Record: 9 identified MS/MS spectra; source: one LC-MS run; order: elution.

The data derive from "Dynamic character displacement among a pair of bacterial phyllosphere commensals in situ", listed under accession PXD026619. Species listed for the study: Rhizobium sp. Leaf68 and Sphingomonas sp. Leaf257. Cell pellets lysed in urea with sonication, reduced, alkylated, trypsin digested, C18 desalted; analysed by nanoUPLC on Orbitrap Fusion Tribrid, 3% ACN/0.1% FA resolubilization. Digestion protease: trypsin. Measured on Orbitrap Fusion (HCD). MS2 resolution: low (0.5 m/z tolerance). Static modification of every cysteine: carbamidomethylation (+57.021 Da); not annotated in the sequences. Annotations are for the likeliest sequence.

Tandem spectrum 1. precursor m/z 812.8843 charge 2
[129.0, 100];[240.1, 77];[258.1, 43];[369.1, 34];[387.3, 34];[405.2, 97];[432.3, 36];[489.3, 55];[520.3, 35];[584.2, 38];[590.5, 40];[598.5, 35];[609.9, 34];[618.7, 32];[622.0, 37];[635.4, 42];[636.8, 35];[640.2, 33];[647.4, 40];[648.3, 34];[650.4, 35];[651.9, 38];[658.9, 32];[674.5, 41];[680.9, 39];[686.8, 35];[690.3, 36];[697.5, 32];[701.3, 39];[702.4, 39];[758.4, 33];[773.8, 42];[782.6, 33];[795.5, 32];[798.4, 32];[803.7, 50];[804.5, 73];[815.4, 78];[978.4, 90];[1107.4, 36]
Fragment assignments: [(432.3, "y5+"), (489.3, "y6+"), (701.3, "y8+"), (758.4, "y9+"), (815.4, "y10+"), (978.4, "y11+"), (1107.4, "y12+"), (258.1, "b2+"), (405.2, "b3+"), (647.4, "b5+"), (129.0, "y1-H2O+"), (240.1, "b2-H2O+"), (803.7, "parent-H2O++")]
Candidates, best first:
1. EKFIEYGGPDGGNGGK 0.99
Mods: none
Molecular formula: C71H105N19O25
Calculated mass: 1623.7529 Da
Bonds covered: 9 of 15
Source protein: GTPase Obg (obg, A0A7W6JXE2)
Location: 26-41

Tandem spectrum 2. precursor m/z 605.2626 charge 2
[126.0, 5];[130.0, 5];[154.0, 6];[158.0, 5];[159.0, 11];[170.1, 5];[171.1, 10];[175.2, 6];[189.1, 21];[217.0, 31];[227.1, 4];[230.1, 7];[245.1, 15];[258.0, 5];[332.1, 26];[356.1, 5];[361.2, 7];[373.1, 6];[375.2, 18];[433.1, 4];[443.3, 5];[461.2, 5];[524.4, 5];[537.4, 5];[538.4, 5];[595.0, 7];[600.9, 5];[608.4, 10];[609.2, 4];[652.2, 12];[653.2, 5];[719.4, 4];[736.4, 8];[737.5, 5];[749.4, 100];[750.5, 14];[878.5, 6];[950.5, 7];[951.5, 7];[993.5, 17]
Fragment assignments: [(175.2, "y1+"), (361.2, "y2+"), (524.4, "y3+"), (652.2, "y5+"), (749.4, "y6+"), (375.2, "y6++"), (878.5, "y7+"), (993.5, "y8+"), (217.0, "b2+"), (332.1, "b3+"), (461.2, "b4+"), (158.0, "y1-NH3+"), (443.3, "b4-H2O+"), (189.1, "a2+"), (433.1, "a4+"), (159.0, "imm(W)"), (653.2, "y5+ M+1"), (750.5, "y6+ M+1")]
Candidates, best first:
1. SEDEPGAYWR 0.99
Mods: none
Molecular formula: C53H72N14O19
Calculated mass: 1208.5098 Da
Bonds covered: 7 of 9
Source protein: Glucose-1-phosphate adenylyltransferase (glgC, A0A7Y7UR24)
Location: 259-268

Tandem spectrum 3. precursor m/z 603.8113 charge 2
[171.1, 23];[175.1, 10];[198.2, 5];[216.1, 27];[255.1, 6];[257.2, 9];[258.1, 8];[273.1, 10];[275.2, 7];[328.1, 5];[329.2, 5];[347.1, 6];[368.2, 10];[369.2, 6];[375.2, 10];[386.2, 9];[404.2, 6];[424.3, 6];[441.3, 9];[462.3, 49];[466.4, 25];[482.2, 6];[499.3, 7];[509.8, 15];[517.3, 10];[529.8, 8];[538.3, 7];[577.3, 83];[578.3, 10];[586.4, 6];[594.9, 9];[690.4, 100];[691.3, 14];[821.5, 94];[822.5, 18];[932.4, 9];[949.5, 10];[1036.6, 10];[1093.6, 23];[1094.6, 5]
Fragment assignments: [(175.1, "y1+"), (375.2, "y3+"), (462.3, "y4+"), (577.3, "y5+"), (690.4, "y6+"), (821.5, "y7+"), (949.5, "y8+"), (1036.6, "y9+"), (1093.6, "y10+"), (171.1, "b2+"), (386.2, "b4+"), (517.3, "b5+"), (932.4, "y8-NH3+"), (466.4, "y8-H2O++"), (509.8, "y9-H2O++"), (538.3, "y10-H2O++"), (368.2, "b4-H2O+"), (499.3, "b5-H2O+"), (594.9, "parent-H2O++"), (578.3, "y5+ M+1"), (691.3, "y6+ M+1"), (822.5, "y7+ M+1"), (1094.6, "y10+ M+1")]
Candidates, best first:
1. IGSQMIDSSIR 0.99
Mods: none
Molecular formula: C49H87N15O18S
Calculated mass: 1205.6074 Da
Bonds covered: 9 of 10
Source protein: ATP synthase subunit delta (atpH, A0A7Y7QVW6)
Location: 167-177

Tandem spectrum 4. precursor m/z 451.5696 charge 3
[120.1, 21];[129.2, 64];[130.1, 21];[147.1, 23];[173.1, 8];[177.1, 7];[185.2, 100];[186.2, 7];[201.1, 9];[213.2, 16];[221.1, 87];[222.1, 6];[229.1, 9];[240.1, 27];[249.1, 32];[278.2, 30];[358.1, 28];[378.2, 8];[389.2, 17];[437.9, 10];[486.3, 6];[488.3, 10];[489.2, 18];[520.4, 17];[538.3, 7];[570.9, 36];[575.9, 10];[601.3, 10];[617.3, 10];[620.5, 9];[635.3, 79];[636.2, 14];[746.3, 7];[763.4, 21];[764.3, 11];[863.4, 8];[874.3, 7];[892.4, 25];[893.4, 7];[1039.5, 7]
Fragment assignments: [(147.1, "y1+"), (278.2, "y2+"), (635.3, "y5+"), (763.4, "y6+"), (892.4, "y7+"), (1039.5, "y8+"), (520.4, "y8++"), (570.9, "y9++"), (620.5, "y10++"), (213.2, "b2+"), (129.2, "y1-H2O+"), (389.2, "y3-H2O+"), (617.3, "y5-H2O+"), (437.9, "y7-H2O++"), (185.2, "a2+"), (120.1, "imm(F)"), (636.2, "y5+ M+1"), (764.3, "y6+ M+1"), (893.4, "y7+ M+1")]
Candidates, best first:
1. IVTFEKPMEMK 0.99
Mods: none
Molecular formula: C61H101N13O17S2
Calculated mass: 1351.6880 Da
Bonds covered: 8 of 10

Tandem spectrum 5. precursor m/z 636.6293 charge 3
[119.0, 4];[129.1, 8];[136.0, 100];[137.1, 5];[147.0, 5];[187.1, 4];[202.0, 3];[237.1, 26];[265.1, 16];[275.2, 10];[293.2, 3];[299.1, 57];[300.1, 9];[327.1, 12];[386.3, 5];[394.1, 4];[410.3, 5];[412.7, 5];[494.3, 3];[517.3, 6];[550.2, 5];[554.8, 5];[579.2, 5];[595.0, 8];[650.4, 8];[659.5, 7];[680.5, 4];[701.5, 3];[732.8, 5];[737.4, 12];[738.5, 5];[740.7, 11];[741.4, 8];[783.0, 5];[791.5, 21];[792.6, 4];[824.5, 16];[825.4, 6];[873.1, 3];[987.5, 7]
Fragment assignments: [(147.0, "y1+"), (275.2, "y2+"), (517.3, "y4+"), (680.5, "y5+"), (737.4, "y6+"), (824.5, "y7+"), (412.7, "y7++"), (987.5, "y8+"), (595.0, "y10++"), (659.5, "y11++"), (740.7, "y12++"), (791.5, "y13++"), (327.1, "b2+"), (129.1, "y1-H2O+"), (386.3, "y3-H2O+"), (650.4, "y11-H2O++"), (410.3, "b3-H2O+"), (299.1, "a2+"), (136.0, "imm(Y)"), (738.5, "y6+ M+1"), (825.4, "y7+ M+1")]
Candidates, best first:
1. YYTYESNYSGYLEKK 0.99
Mods: none
Molecular formula: C89H122N18O29
Calculated mass: 1906.8625 Da
Bonds covered: 11 of 14
Source protein: Energy-dependent translational throttle protein EttA (ettA, A0A147J373)
Location: 241-255

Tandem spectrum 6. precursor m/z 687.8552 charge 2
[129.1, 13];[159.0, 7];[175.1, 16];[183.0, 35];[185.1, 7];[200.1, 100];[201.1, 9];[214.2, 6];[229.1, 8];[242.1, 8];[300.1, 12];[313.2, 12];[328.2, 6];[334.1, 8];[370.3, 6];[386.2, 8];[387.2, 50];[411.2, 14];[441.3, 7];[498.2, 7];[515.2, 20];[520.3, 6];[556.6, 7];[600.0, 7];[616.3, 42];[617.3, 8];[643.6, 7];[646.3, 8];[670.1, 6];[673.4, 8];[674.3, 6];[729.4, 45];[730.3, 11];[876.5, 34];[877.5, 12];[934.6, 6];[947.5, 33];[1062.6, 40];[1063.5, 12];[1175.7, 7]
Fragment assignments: [(175.1, "y1+"), (387.2, "y3+"), (515.2, "y4+"), (616.3, "y5+"), (729.4, "y6+"), (876.5, "y7+"), (947.5, "y8+"), (1062.6, "y9+"), (1175.7, "y10+"), (200.1, "b2+"), (313.2, "b3+"), (646.3, "b6+"), (370.3, "y3-NH3+"), (498.2, "y4-NH3+"), (183.0, "b2-NH3+"), (411.2, "b4-NH3+"), (617.3, "y5+ M+1"), (730.3, "y6+ M+1"), (877.5, "y7+ M+1"), (1063.5, "y9+ M+1")]
Candidates, best first:
1. AQIDAFLTQPDR 0.99
Mods: none
Molecular formula: C60H95N17O20
Calculated mass: 1373.6939 Da
Bonds covered: 9 of 11

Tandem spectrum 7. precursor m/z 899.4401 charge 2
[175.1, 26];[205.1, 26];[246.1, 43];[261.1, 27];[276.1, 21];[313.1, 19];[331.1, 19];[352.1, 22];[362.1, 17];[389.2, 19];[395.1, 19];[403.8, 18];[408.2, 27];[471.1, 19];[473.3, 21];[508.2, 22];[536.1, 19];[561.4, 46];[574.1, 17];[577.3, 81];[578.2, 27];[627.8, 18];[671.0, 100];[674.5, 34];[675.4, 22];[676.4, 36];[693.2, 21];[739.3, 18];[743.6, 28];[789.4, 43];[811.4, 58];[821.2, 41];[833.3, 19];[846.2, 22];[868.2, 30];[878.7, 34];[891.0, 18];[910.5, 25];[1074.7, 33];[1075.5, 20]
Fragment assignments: [(175.1, "y1+"), (246.1, "y2+"), (577.3, "y5+"), (676.4, "y6+"), (789.4, "y7+"), (1074.7, "y10+"), (261.1, "b2+"), (408.2, "b3+"), (536.1, "b5+"), (473.3, "y4-NH3+"), (508.2, "a5+"), (578.2, "y5+ M+1"), (1075.5, "y10+ M+1")]
Candidates, best first:
1. IFM(ox)GASTGDLLVSEDAR 0.99
Mods: oxidation on M3
Molecular formula: C76H124N20O28S
Calculated mass: 1796.8615 Da
Bonds covered: 9 of 16

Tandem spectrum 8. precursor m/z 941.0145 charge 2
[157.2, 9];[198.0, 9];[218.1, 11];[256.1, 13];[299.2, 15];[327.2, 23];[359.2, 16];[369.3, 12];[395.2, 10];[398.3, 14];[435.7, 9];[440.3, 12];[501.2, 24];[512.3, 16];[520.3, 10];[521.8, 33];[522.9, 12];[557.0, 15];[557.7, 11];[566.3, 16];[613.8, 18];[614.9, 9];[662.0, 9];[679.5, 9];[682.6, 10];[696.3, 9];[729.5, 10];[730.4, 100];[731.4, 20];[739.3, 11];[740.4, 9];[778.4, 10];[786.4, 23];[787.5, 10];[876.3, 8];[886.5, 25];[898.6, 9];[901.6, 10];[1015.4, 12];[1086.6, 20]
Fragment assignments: [(520.3, "y6+"), (886.5, "y10+"), (1015.4, "y11+"), (1086.6, "y12+"), (256.1, "b3+"), (327.2, "b4+"), (440.3, "b5+"), (696.3, "b8+"), (359.2, "y4-NH3+"), (679.5, "b8-NH3+"), (778.4, "b9-NH3+"), (157.2, "a2+"), (299.2, "a4+")]
Candidates, best first:
1. LAAAIAQGVAEGIPVGSGGSR 0.90
Mods: none
Molecular formula: C80H137N25O27
Calculated mass: 1880.0116 Da
Bonds covered: 8 of 20
Source protein: 8-amino-7-oxononanoate synthase (N4G62_10390, A0ABU5LR65)
Location: 43-63

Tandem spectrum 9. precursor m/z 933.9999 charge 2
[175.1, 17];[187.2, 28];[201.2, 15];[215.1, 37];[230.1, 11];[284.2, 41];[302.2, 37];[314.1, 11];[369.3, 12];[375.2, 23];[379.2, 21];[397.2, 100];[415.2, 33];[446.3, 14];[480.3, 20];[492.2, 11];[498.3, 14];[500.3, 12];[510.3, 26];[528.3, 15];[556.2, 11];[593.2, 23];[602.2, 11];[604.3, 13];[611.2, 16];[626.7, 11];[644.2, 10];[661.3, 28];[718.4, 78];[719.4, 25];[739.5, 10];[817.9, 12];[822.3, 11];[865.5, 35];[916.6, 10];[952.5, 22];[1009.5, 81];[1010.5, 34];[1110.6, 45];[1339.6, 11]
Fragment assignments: [(175.1, "y1+"), (375.2, "y3+"), (446.3, "y4+"), (604.3, "y6+"), (661.3, "y7+"), (718.4, "y8+"), (865.5, "y9+"), (952.5, "y10+"), (1009.5, "y11+"), (1110.6, "y12+"), (556.2, "y12++"), (1339.6, "y14+"), (215.1, "b2+"), (302.2, "b3+"), (415.2, "b4+"), (528.3, "b5+"), (817.9, "y17-H2O++"), (284.2, "b3-H2O+"), (397.2, "b4-H2O+"), (510.3, "b5-H2O+"), (739.5, "b7-H2O+"), (187.2, "a2+"), (500.3, "a5+ or y5-NH3+"), (719.4, "y8+ M+1"), (1010.5, "y11+ M+1")]
Candidates, best first:
1. TLSLLTQTGSFGGSAASLR 0.99
Mods: none
Molecular formula: C80H135N23O28
Calculated mass: 1865.9847 Da
Bonds covered: 14 of 18